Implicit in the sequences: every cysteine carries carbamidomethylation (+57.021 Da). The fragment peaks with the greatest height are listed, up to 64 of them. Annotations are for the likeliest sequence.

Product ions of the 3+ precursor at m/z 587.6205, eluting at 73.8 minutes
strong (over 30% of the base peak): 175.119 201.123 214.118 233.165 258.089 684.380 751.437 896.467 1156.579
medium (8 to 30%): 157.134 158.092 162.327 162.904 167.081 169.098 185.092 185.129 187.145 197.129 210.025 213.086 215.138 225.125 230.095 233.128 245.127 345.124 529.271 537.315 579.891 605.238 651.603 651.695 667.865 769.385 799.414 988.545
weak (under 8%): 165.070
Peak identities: 896.47 y7, 684.38 y5, 175.12 y1, 233.17 a2, 1156.58 y9, 799.41 y6, 345.12 internal-PCS, 537.32 y4, 605.24 internal-PCSPY, 225.13 y3-NH3^2+, 158.09 y1-NH3
Best hit: FIPCSPYPDFAYKR - strong
Modified residues: only the fixed ones; Molecular formula: C84H117N19O21S; Monoisotopic mass: 1759.8392 Da; Error: +0.3 ppm; Matched intensity: 44%; Cleavages seen: 6 of 13; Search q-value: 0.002; Stretches of unproven order: F1-S5, P6-Y7, A11-K13

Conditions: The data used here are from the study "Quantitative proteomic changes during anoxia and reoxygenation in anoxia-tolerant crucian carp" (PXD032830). Experimental condition: organism: Carassius carassius. The proteins were cleaved with trypsin. Source instrument: Q Exactive.